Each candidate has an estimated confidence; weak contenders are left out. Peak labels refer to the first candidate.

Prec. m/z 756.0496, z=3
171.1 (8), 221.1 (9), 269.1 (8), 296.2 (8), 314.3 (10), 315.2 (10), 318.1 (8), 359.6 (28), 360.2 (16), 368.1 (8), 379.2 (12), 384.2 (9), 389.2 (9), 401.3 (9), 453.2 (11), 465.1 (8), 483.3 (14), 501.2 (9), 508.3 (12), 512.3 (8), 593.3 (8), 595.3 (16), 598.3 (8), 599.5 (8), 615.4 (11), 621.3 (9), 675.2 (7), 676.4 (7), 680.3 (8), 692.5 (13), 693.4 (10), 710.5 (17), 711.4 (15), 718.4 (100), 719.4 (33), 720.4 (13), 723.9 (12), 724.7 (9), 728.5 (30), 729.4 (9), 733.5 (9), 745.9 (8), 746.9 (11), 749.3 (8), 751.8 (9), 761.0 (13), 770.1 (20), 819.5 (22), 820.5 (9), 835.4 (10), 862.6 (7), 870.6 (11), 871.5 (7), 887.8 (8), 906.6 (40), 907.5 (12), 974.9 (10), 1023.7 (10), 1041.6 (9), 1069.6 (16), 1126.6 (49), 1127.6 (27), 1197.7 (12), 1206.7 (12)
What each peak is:
379.2 y3
384.2 b5-H2O
483.3 b6-H2O
501.2 b6
508.3 y4
512.3 b11-H2O++
598.3 b7-NH3
599.5 b13++
615.4 b7
621.3 y5
710.5 b8-H2O
718.4 y6
719.4 y6 iso1
728.5 b8
729.4 b8 iso1
761.0 y14-H2O++
770.1 y14++
819.5 y7
820.5 y7 iso1
906.6 y8
907.5 y8 iso1
1041.6 b11
1069.6 y9
1126.6 y10
1127.6 y10 iso1
1197.7 b13
Rank 1: AGATTVNIPDTVGYSTPLEFGR, probability 99%
Error: -0.3 ppm
Share of listed intensity explained: 57%
Backbone bonds with an ion: 12 of 21
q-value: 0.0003
Organism: Ruminiclostridium cellulolyticum
Precursor neutral mass: 2265.127 Da
Residues whose order the peaks leave open: A1-V6, P9-T11, F20-R22

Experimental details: Recorded for this sample: organism: Ruminiclostridium cellulolyticum + Desulfovibrio vulgaris + Methanospirillum hungatei + Methanosaeta concilii; strain: H10 + Hildenborough + JF-1 + GP6; material: cells (quad-culture cell pellet); medium: modified VM medium with 10 g/L cellulose. Digestion: trypsin. Spectra were acquired by HCD fragmentation; the instrument was LTQ Orbitrap Elite. Low-resolution MS/MS; allow 0.5 m/z on fragment masses.